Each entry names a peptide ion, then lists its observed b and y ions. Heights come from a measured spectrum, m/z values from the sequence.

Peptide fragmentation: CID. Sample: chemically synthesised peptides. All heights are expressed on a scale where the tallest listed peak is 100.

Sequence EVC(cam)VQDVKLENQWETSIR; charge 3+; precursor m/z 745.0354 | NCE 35
288.20 3 y2
375.24 7 y3
389.15 3 b3
396.21 3 y6++
460.24 3 y7++
476.28 20 y4
488.22 2 b4
517.26 5 y8++
581.78 2 y9++
600.80 2 b10++
605.33 31 y5
616.28 3 b5
638.32 6 y10++
657.82 5 b11++
702.37 46 y11++
721.85 7 b12++
731.30 3 b6
751.90 9 y12++
791.40 36 y6
809.42 53 y13++
814.89 4 b13++
830.37 5 b7
873.44 100 y14++
879.41 3 b14++
919.46 7 y7
922.98 40 y15++
929.94 2 b15++
958.47 2 b8
973.45 5 b16++
1002.99 61 y16++
1029.99 2 b17++
1033.51 14 y8
1162.55 2 y9
1200.59 2 b10
1275.63 1 y10

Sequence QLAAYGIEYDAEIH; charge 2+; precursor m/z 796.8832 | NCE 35
242.15 3 b2
269.16 4 y2
313.19 5 b3
384.22 5 b4
398.20 4 y3
469.24 10 y4
547.29 12 b5
584.27 14 y5
604.31 4 b6
605.27 13 y10++
640.79 3 y11++
676.31 4 y12++
717.39 12 b7
732.85 3 y13++
747.33 30 y6
846.44 8 b8
876.37 74 y7
989.46 17 y8
1009.50 4 b9
1046.48 100 y9
1124.53 5 b10
1195.56 4 b11
1209.54 42 y10
1280.58 17 y11
1324.61 3 b12
1351.62 23 y12
1437.69 5 b13

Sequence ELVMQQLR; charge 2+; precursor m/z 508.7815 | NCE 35
175.12 26 y1
243.13 22 b2
288.20 34 y2
338.18 34 y5++
342.20 16 b3
387.72 53 y6++
416.26 71 y3
473.24 7 b4
544.32 95 y4
601.30 3 b5
675.36 100 y5
729.36 3 b6
774.43 50 y6
842.44 9 b7

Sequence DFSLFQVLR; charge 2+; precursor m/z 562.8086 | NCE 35
175.12 10 y1
263.10 24 b2
288.20 18 y2
331.70 17 y5++
350.13 17 b3
387.27 19 y3
388.24 4 y6++
431.76 9 y7++
463.22 13 b4
505.30 4 y8++
515.33 36 y4
610.29 19 b5
662.40 100 y5
738.35 8 b6
775.48 23 y6
837.41 15 b7
862.51 78 y7
950.50 23 b8

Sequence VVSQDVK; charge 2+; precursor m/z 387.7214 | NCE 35
199.14 27 b2
246.18 11 y2
489.27 1 y4
529.26 9 b5
576.30 100 y5
628.33 1 b6
675.37 4 y6

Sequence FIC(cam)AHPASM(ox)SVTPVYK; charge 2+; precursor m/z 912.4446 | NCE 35
310.18 9 y2
421.19 7 b3
492.23 6 b4
506.30 33 y4
516.23 6 b9++
598.30 4 y11++
607.34 15 y5
629.29 52 b5
659.80 13 b12++
666.83 4 y12++
702.35 4 y13++
726.34 4 b6
757.86 6 b14++
782.37 33 y14++
793.45 7 y7
797.38 9 b7
838.91 6 y15++
839.39 13 b15++
884.41 7 b8
940.48 2 y8
1027.51 6 y9
1031.44 4 b9
1098.55 6 y10
1195.60 100 y11
1217.54 13 b11
1318.59 26 b12
1332.66 11 y12
1403.70 4 y13
1514.71 9 b14

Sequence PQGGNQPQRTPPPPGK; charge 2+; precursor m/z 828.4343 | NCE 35
283.14 2 b3
301.19 5 y3
340.16 2 b4
398.24 32 y4
454.20 2 b5
495.29 28 y5
581.29 5 b11++
582.26 8 b6
592.35 80 y6
629.82 15 b12++
658.86 2 y12++
678.34 19 b13++
679.32 3 b7
687.37 3 y13++
693.39 12 y7
715.88 25 y14++
726.87 5 b14++
755.38 13 b15++
779.91 16 y15++
807.37 4 b8
849.49 9 y8
963.48 17 b9
977.55 2 y9
1064.52 100 b10
1074.61 44 y10
1161.58 11 b11
1202.66 3 y11
1258.63 13 b12
1316.71 2 y12
1355.68 2 b13
1430.75 7 y14

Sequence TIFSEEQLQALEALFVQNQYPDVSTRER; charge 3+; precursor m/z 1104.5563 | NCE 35
362.21 1 b3
374.21 3 y6++
449.24 3 b4
460.26 3 y3
480.25 14 y8++
561.31 6 y4
578.28 4 b5
625.81 1 y10++
648.34 6 y5
682.83 7 y11++
707.32 8 b6
746.86 14 y12++
747.41 12 y6
796.39 24 y13++
835.38 10 b7
862.44 4 y7
869.93 39 y14++
926.47 7 y15++
948.47 8 b8
959.49 7 y8
961.99 14 y16++
1026.51 50 y17++
1076.53 33 b9
1083.05 39 y18++
1118.57 53 y19++
1122.55 3 y9
1147.56 8 b10
1182.60 93 y20++
1239.14 81 y21++
1250.61 12 y10
1260.65 6 b11
1303.17 39 y22++
1364.66 7 y11
1367.69 100 y23++
1389.69 7 b12
1432.21 33 y24++
1460.73 7 b13
1475.73 62 y25++
1492.71 4 y12
1504.75 3 b26++
1549.26 87 y26++
1569.27 10 b27++
1573.81 4 b14
1591.78 3 y13
1605.81 3 y27++
1720.88 3 b15
1948.01 3 b17

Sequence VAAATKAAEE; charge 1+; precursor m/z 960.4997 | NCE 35
414.23 5 b5
542.33 16 b6
547.27 12 y5
613.37 41 b7
648.32 13 y6
684.40 49 b8
719.36 9 y7
790.39 13 y8
813.45 100 b9
861.43 2 y9

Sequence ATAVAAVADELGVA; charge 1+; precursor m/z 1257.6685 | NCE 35
584.34 1 b7
655.38 1 b8
770.40 1 b9
899.45 7 b10
1012.53 14 b11
1069.55 29 b12
1168.62 100 b13

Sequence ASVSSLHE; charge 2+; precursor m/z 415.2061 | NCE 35
148.06 2 y1
159.08 21 b2
258.14 8 b3
285.12 5 y2
286.64 2 y5++
336.17 39 y6++
341.68 1 b7++
345.18 13 b4
379.69 8 y7++
398.20 17 y3
432.21 3 b5
485.24 27 y4
545.29 2 b6
572.27 100 y5
671.34 62 y6
682.35 5 b7
758.37 5 y7

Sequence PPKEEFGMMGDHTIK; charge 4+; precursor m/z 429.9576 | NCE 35
130.60 5 y2++
147.11 5 y1
226.63 3 b4++
249.66 11 y4++
260.20 5 y2
335.68 3 y6++
361.24 8 y3
364.68 19 b6++
379.51 14 y10+++
393.20 3 b7++
401.20 14 y7++
452.25 5 b4
452.86 5 b12+++
458.72 14 b8++
465.54 5 y12+++
466.72 5 y8++
486.54 30 b13+++
495.23 30 y9++
498.30 5 y4
524.24 14 b9++
540.59 100 y14+++
568.77 11 y10++
581.29 8 b5
610.26 16 b11++
613.33 3 y5
670.35 14 y6
678.79 5 b12++
728.36 5 b6
729.31 5 b13++
801.39 5 y7